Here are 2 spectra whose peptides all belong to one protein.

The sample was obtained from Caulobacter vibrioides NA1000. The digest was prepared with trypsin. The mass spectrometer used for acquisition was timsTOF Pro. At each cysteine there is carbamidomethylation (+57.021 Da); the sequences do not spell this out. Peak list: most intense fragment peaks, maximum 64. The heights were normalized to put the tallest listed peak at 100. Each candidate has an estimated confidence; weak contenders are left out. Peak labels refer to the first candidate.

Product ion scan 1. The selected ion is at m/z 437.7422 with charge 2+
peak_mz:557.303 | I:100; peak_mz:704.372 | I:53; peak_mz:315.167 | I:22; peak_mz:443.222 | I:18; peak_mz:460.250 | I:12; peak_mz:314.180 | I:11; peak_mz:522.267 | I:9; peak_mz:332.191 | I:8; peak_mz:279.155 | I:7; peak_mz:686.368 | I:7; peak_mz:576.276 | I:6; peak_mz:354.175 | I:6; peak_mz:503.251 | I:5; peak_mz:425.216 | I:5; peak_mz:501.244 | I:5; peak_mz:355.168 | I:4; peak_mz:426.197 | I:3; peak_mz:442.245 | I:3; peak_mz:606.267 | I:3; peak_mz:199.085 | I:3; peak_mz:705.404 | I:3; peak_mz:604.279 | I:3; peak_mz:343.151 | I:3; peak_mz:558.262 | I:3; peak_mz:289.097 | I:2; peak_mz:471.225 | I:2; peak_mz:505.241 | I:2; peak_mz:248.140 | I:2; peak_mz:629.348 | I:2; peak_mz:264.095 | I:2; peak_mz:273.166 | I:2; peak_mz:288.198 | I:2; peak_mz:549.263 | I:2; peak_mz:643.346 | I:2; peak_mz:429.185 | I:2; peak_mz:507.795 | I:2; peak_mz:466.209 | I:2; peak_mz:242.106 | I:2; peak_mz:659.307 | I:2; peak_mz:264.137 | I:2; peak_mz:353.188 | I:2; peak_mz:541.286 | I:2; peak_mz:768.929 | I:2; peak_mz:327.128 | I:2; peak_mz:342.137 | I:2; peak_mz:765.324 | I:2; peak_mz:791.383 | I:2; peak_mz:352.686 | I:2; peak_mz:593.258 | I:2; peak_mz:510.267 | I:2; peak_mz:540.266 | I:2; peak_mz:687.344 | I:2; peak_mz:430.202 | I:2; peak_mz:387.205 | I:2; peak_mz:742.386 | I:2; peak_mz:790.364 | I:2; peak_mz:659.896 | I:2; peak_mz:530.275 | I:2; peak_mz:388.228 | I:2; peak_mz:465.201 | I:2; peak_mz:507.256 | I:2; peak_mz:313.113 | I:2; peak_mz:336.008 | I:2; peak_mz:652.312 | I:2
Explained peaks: [(279.155, "y5++"), (314.180, "y3-H2O"), (315.167, "y3-NH3"), (332.191, "y3"), (352.686, "y6++"), (354.175, "internal-PQQ"), (443.222, "y4-NH3"), (460.250, "y4"), (501.244, "internal-FPQQ"), (557.303, "y5"), (687.344, "y6-NH3"), (704.372, "y6")]
Putative peptide: AVFPQQGK [secure]

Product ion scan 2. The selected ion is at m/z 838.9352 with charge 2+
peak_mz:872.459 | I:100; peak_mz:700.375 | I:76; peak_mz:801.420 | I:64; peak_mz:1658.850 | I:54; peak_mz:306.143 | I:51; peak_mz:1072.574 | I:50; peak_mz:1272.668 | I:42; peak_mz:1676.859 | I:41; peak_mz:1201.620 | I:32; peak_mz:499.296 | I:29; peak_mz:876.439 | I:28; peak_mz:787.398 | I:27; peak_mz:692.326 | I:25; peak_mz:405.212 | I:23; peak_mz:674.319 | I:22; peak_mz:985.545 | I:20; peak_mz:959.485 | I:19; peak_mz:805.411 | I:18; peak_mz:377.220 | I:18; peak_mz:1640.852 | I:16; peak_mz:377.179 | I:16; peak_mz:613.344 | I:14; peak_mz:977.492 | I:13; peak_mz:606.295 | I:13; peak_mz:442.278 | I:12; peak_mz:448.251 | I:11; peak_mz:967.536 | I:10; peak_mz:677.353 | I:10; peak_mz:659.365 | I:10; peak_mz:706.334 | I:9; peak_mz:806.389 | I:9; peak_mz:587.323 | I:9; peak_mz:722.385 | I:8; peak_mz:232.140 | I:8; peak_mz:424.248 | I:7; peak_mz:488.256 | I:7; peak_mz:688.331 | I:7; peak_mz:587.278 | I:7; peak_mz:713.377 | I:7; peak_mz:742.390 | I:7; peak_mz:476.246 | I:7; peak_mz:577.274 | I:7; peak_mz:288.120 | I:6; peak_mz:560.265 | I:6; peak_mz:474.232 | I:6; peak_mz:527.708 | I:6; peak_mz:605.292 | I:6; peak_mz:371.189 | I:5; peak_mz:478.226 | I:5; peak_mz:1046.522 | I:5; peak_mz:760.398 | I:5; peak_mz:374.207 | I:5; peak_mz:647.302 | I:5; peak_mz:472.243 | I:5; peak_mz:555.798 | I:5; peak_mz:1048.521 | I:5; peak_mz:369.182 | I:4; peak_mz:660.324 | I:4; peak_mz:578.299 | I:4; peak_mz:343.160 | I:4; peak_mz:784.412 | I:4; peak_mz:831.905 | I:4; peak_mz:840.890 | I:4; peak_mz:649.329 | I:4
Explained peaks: [(232.140, "y2"), (288.120, "internal-AES"), (306.143, "b3"), (377.220, "a4"), (405.212, "b4"), (442.278, "y4"), (476.246, "b5"), (499.296, "y5"), (587.278, "b6-H2O"), (605.292, "b6"), (613.344, "y6"), (674.319, "b7-H2O"), (677.353, "y14-H2O++"), (692.326, "b7"), (700.375, "y7"), (713.377, "y15-NH3++"), (787.398, "b8-H2O"), (801.420, "y8"), (805.411, "b8"), (872.459, "y9"), (876.439, "b9"), (959.485, "b10-H2O"), (967.536, "y10-H2O"), (977.492, "b10"), (985.545, "y10"), (1046.522, "b11-H2O"), (1072.574, "y11"), (1201.620, "y12"), (1272.668, "y13"), (1676.859, "prec")]
Putative peptide: AYAVAESLATSNGPIGR [secure]

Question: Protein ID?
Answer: N-succinylarginine dihydrolase 2 (astB2, Q9A7W1).

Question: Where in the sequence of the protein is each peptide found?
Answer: AVFPQQGK (230-237), AYAVAESLATSNGPIGR (333-349).

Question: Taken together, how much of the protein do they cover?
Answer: That is 25 of 446 residues, so 6%.